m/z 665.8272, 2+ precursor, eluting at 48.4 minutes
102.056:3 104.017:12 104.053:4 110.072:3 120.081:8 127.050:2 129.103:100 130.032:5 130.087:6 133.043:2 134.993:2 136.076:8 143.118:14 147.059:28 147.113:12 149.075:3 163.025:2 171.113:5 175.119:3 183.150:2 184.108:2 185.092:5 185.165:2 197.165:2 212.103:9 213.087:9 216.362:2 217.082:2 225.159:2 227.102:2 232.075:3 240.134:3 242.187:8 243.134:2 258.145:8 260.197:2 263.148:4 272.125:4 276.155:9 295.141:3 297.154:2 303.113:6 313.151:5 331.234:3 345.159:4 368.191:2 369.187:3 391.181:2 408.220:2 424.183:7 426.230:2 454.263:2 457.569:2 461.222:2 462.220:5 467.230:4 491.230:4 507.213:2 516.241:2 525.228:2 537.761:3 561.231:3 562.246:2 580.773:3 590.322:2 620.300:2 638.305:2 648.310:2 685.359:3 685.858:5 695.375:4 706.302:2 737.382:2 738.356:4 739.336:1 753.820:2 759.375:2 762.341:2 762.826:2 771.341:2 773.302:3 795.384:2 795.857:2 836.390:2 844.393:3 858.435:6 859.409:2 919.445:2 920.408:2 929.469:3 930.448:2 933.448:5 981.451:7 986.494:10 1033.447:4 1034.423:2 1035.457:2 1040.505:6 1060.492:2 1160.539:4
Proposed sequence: GLC[Propionamide]GAYNSYAIK
Match confidence: very likely, 90%
Competing matches: none found
PTMs: propionamide on C3; Molecular formula: C59H91N15O18S; Precursor error: +0.8 ppm; Cleavages seen: 8 of 11; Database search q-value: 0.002; Protein's organism: Ectocarpus siliculosus; Measured neutral mass: 1329.640 Da; Stretches of unproven order: G1-L2, N7-Y9
Identified fragments:
ion	m/z
y1-H2O	129.103
y1-NH3	130.087
Y immonium	136.076
a2	143.118
y1	147.113
b2	171.113
y2-H2O	242.187
y2	260.197
y3	331.234
b3	345.159
y10²⁺	580.773
y6	695.375
y7	858.435
y8	929.469
y9	986.494
y10	1160.539

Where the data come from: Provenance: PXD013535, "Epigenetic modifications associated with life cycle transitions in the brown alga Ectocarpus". The sample comes from Ectocarpus siliculosus. Sample details: strain: Ec32; material: histones from isolated nuclei; extract: acid-extracted histones, SDS-PAGE gel band, protease digest. The protease used was trypsin. Which instrument and fragmentation? Q Exactive HF-X and HCD.